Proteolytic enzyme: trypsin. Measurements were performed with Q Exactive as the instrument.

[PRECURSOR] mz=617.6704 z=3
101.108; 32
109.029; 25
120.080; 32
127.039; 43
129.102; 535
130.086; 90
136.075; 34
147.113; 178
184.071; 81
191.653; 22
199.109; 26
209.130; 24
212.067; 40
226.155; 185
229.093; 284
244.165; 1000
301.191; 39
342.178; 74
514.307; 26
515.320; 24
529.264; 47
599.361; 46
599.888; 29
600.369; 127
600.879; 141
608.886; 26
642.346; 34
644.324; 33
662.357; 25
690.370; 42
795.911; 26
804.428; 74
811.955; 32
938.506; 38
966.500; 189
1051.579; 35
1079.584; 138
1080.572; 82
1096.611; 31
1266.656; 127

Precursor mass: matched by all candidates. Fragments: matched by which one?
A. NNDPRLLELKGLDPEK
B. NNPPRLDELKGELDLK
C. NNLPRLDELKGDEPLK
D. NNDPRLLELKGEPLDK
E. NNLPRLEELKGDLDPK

The peptide is NNLPRLEELKGDLDPK (E).

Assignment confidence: confident
What each peak is:
- 101.108: immonium K
- 129.102: y1-H2O
- 130.086: y1-NH3
- 147.113: y1
- 212.067: b2-NH3
- 226.155: y2-H2O
- 229.093: b2
- 244.165: y2
- 342.178: b3
- 644.324: y6
- 690.370: b12++
- 795.911: b14-NH3++
- 804.428: b14++
- 811.955: y14++
- 938.506: a8
- 966.500: b8
- 1079.584: b9